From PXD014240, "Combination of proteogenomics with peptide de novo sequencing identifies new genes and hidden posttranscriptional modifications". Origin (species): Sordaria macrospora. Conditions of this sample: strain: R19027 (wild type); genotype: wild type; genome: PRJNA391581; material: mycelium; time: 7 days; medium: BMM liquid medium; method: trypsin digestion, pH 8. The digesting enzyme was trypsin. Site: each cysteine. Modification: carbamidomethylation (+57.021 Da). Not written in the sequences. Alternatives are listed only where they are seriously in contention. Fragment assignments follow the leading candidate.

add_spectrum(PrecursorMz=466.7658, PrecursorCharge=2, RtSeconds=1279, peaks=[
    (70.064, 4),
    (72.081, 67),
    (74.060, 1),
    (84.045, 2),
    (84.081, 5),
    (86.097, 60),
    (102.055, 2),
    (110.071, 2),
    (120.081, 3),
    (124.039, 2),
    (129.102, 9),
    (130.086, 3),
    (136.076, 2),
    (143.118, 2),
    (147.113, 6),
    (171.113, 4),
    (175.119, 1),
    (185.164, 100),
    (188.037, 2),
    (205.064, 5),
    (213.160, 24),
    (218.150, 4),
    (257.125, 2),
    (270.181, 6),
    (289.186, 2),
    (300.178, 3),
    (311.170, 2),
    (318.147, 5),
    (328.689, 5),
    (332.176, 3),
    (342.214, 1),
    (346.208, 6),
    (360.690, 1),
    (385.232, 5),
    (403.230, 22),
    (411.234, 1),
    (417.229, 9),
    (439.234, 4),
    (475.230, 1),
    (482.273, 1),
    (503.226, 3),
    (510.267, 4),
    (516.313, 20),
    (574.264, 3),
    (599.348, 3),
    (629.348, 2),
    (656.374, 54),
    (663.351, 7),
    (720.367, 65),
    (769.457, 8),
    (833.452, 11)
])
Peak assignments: 147.113 is y1 | 218.150 is y2 | 289.186 is y3 | 346.208 is y4 | 403.230 is y5 | 516.313 is y6 | 663.351 is y7 | 332.176 is y7(2+) | 720.367 is y8 | 360.690 is y8(2+) | 833.452 is y9 | 417.229 is y9(2+) | 213.160 is b2 | 270.181 is b3 | 129.102 is y1-H2O | 130.086 is y1-NH3 | 599.348 is y7-CH4SO | 300.178 is y7-CH4SO(2+) | 656.374 is y8-CH4SO | 328.689 is y8-CH4SO(2+) | 769.457 is y9-CH4SO | 385.232 is y9-CH4SO(2+) | 185.164 is a2 | 143.118 is int(LG-CO) | 171.113 is int(LG) | 205.064 is int(GM(ox)) | 257.125 is int(GGAA) | 318.147 is int(LGM(ox)) | 72.081 is immonium V | 84.081 is immonium K-NH3 | 86.097 is immonium L/I
Likeliest peptide: VLGM(ox)LGGAAK, probability 99%
Mods: oxidation on M4
Elemental formula: C40H73N11O12S
Calculated mass: 931.5161 Da
Error: +1.0 ppm
Explained intensity: 92%
Bonds covered: 9 of 9
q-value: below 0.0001
Observed mass: 931.517 Da
Residues the ladder does not order: none